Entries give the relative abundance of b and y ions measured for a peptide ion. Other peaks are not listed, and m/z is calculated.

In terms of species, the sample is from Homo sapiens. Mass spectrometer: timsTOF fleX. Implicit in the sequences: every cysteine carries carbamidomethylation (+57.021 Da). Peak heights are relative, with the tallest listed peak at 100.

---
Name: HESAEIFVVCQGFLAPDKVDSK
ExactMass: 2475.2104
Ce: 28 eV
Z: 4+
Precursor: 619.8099
peak_mz: [394.711, 407.690, 554.221, 576.335, 588.817, 667.305, 732.861, 782.395, 788.415, 814.373, 859.452, 905.464, 913.441, 972.536, 1012.510]
int: [100, 77, 29, 29, 80, 83, 80, 78, 40, 69, 11, 75, 59, 48, 67]
assignment: ["y7^2", "b7^2", "b5", "y5", "y11^2", "b6", "y13^2", "y14^2", "y7", "b7", "y8", "y16^2", "b8", "y9", "b9"]

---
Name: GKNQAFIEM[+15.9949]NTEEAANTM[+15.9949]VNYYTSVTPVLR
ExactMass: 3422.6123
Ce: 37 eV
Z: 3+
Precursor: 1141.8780
peak_mz: [585.372, 646.331, 684.440, 759.415, 872.520, 933.420, 1035.493, 1056.472, 1276.557, 1470.655]
int: [27, 79, 75, 64, 71, 68, 67, 63, 100, 12]
assignment: ["y5", "b6", "y6", "b7", "y8", "b17^2", "b9", "b19^2", "b22^2", "b26^2"]

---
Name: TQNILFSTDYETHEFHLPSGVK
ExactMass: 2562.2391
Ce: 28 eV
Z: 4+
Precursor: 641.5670
peak_mz: [344.156, 457.241, 487.287, 570.325, 690.849, 772.381, 804.425, 829.894, 880.418, 905.473, 923.934, 997.468, 1013.541, 1054.010]
int: [20, 37, 35, 47, 49, 58, 22, 73, 88, 26, 35, 100, 34, 65]
assignment: ["b3", "b4", "y5", "b5", "y12^2", "y13^2", "b7", "y14^2", "y15^2", "b8", "y16^2", "y17^2", "y9", "y18^2"]

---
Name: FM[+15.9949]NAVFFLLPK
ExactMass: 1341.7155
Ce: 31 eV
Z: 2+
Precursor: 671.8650
peak_mz: [480.191, 764.471, 863.539, 934.576, 1048.619]
int: [55, 55, 100, 62, 32]
assignment: ["b4", "y6", "y7", "y8", "y9"]

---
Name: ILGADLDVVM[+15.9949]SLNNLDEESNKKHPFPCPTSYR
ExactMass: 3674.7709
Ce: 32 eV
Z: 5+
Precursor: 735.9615
peak_mz: [284.197, 312.161, 338.182, 440.703, 470.261, 562.763, 623.315, 631.293, 698.372, 783.345, 797.440, 859.925, 880.398, 896.509, 924.447, 988.968, 1046.481, 1124.519, 1160.045, 1261.578, 1273.608, 1699.857]
int: [51, 11, 62, 78, 80, 74, 53, 57, 12, 76, 62, 91, 100, 77, 31, 59, 43, 20, 26, 63, 95, 9]
assignment: ["b3", "y5^2", "y2", "y7^2", "b5", "y9^2", "y5", "y10^2", "b7", "y6", "b8", "y14^2", "y7", "b9", "y15^2", "y16^2", "y17^2", "y9", "y19^2", "y10", "y21^2", "b16"]

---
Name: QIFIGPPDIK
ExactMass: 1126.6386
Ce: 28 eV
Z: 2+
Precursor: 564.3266
peak_mz: [389.218, 569.329, 626.351, 739.435, 868.456, 886.503, 999.587]
int: [94, 59, 100, 41, 62, 42, 34]
assignment: ["b3", "y5", "y6", "y7", "b8", "y8", "y9"]

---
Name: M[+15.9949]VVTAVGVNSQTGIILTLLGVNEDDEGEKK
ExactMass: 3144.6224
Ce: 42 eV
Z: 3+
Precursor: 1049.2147
peak_mz: [247.111, 346.180, 518.264, 581.765, 617.333, 674.354, 705.341, 773.423, 949.411, 1063.454, 1130.089, 1187.111, 1219.544, 1236.645, 1260.625, 1265.156, 1314.690, 1350.208, 1400.732, 1450.267]
int: [26, 69, 58, 72, 100, 63, 21, 59, 41, 19, 86, 48, 81, 47, 45, 68, 38, 62, 69, 44]
assignment: ["b2", "b3", "b5", "y10^2", "b6", "b7", "y6", "b8", "y8", "y9", "y21^2", "y22^2", "y11", "y23^2", "b13", "y24^2", "y25^2", "y26^2", "y27^2", "y28^2"]

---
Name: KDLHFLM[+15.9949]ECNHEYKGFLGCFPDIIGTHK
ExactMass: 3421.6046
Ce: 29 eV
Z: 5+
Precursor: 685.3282
peak_mz: [442.241, 494.272, 515.755, 555.325, 595.770, 641.341, 668.409, 783.436, 785.842, 880.489, 931.422, 1027.557]
int: [74, 33, 60, 29, 100, 67, 43, 66, 68, 56, 43, 14]
assignment: ["y4", "b4", "b8^2", "y5", "b9^2", "b5", "y6", "y7", "b12^2", "y8", "b14^2", "y9"]

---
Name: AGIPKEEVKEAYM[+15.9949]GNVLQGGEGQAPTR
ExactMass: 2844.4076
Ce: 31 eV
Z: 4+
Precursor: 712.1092
peak_mz: [576.817, 629.337, 658.348, 725.383, 731.866, 815.401, 817.398, 824.451, 866.932, 872.422, 923.474, 987.504, 1000.481]
int: [61, 21, 44, 34, 52, 37, 40, 30, 100, 52, 55, 59, 53]
assignment: ["b11^2", "y6", "b12^2", "b7", "b13^2", "y8", "b15^2", "b8", "b16^2", "y9", "b17^2", "b18^2", "y10"]